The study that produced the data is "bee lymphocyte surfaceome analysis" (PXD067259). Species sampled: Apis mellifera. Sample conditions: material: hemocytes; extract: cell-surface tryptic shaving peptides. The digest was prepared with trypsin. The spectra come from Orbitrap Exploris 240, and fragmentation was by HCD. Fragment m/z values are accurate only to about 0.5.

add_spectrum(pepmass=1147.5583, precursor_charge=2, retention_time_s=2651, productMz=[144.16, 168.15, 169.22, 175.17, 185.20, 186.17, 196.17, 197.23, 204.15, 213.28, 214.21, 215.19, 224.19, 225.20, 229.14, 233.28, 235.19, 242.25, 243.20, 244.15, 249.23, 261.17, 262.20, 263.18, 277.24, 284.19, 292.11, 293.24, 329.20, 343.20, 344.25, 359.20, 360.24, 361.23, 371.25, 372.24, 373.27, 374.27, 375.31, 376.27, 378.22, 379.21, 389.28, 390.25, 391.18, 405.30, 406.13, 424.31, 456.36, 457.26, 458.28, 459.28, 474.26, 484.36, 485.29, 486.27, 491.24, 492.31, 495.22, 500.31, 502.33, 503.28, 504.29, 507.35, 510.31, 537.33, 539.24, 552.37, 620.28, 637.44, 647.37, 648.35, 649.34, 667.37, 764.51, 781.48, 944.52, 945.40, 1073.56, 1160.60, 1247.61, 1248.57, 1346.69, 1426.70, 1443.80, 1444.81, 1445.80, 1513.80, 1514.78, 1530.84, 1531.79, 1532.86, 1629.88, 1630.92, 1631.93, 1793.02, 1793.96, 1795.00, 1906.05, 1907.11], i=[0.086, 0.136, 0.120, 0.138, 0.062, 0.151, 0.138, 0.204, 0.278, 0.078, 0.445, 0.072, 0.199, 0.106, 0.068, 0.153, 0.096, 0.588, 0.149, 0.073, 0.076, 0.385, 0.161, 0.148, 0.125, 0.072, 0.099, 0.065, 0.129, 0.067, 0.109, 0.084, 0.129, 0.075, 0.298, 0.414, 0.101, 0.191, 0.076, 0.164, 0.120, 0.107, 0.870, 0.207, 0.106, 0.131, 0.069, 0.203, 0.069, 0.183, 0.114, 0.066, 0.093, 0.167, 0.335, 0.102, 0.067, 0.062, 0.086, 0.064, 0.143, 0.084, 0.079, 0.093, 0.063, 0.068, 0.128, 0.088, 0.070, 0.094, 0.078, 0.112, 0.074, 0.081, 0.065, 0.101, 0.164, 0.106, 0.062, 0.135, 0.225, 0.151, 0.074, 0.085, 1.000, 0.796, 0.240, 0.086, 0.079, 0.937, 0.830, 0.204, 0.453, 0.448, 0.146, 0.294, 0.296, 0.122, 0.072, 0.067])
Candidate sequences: {"QLFLYVSPVSSEYNQYNSR": "very strong"}
Modified residues: none | Calculated mass: 2293.1015 Da | Precursor mass error: +0.2 ppm | Bonds covered: 16 of 18 | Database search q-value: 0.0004 | Peptide ends: one end was not made by the enzyme | Order taken from the database: Q1-L2, N17-S18
Peak labels: y1 at 175.17 | a2 at 214.21 | b2-H2O at 224.19 | b2 at 242.25 | y3-NH3 at 359.20 | b3-H2O at 371.25 | b3-NH3 at 372.24 | b3-NH3 M+1 at 373.27 | y3 at 376.27 | b3 at 389.28 | b3 M+1 at 390.25 | b4-H2O at 484.36 | b4-NH3 at 485.29 | b4-NH3 M+1 at 486.27 | b4 at 502.33 | y4 at 539.24 | a5 at 637.44 | b5-H2O at 647.37 | b5-NH3 at 648.35 | y5 at 667.37 | b6 at 764.51 | y6 at 781.48 | y7 at 944.52 | y7 M+1 at 945.40 | y8 at 1073.56 | y9 at 1160.60 | y10 at 1247.61 | y10 M+1 at 1248.57 | y11 at 1346.69 | y12-NH3 at 1426.70 | y12 at 1443.80 | y12 M+1 at 1444.81 | b13 or y13-NH3 at 1513.80 | y13 at 1530.84 | y13 M+1 at 1531.79 | y14 at 1629.88 | y14 M+1 at 1630.92 | y15 at 1793.02 | y15 M+1 at 1793.96 | y16 at 1906.05 | y16 M+1 at 1907.11